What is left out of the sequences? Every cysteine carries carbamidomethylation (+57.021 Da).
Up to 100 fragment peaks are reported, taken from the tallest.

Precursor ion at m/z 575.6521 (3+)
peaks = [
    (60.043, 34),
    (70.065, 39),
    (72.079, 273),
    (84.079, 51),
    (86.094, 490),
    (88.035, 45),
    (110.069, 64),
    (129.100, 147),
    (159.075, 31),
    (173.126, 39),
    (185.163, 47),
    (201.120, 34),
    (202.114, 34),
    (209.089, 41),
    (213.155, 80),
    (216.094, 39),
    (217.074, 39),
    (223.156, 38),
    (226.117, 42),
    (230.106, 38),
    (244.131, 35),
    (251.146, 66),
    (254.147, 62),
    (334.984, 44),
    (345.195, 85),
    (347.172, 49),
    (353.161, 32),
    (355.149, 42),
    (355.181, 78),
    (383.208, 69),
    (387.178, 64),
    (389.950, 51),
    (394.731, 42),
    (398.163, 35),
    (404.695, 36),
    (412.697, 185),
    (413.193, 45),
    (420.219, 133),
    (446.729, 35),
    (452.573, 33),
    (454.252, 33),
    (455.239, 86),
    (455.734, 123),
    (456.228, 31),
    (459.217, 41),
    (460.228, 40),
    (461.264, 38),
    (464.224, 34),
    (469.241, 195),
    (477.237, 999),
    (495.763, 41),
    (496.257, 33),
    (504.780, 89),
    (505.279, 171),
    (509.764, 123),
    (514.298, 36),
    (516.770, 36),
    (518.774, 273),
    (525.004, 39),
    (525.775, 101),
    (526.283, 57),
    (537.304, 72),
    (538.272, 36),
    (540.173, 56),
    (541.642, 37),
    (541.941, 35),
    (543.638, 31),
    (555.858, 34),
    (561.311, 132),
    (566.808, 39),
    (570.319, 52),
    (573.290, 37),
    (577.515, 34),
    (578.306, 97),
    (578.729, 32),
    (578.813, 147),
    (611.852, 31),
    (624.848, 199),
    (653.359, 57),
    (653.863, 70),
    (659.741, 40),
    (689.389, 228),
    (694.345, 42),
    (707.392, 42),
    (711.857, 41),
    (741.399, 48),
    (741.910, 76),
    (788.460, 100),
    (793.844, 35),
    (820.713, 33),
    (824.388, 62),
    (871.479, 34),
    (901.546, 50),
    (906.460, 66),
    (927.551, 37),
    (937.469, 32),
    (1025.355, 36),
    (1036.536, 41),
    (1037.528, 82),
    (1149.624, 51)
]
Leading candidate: AIYEVLFREGVMVAK (leaning)
Peak labels: imm. V at 72.079, imm. K-NH3 at 84.079, imm. L/I at 86.094, y1-H2O at 129.100, y2-NH3 at 201.120, b4-H2O at 459.217, b4 at 477.237, y9++ at 518.774, b9++ at 561.311, y10-NH3++ at 566.808, y11++ at 624.848, b6 at 689.389, y8-H2O at 871.479, y9 at 1036.536, y10 at 1149.624

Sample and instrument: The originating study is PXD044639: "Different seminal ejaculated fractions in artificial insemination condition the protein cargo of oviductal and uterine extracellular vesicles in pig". Origin (species): Sus scrofa domesticus. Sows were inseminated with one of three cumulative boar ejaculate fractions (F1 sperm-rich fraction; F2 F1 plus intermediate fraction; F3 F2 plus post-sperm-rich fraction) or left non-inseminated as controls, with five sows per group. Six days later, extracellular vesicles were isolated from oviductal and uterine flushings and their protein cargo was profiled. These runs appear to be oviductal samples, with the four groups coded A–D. Oviductal flushing EVs isolated by serial ultracentrifugation; in-solution trypsin digestion with ProteaseMax, DTT/IAA; AdvanceBio Peptide Mapping C18 column, 0–40% acetonitrile gradient; Agilent 6550 Q-TOF, positive ESI, auto MS/MS. Experimental condition: strain: Large White x Landrace crossbred sows; time: day 6 after onset of estrus or insemination; method: Agilent 6550 Q-TOF, reversed-phase C18, positive ESI, auto MS/MS. The digestion used trypsin. MS2 fragmentation method: CID.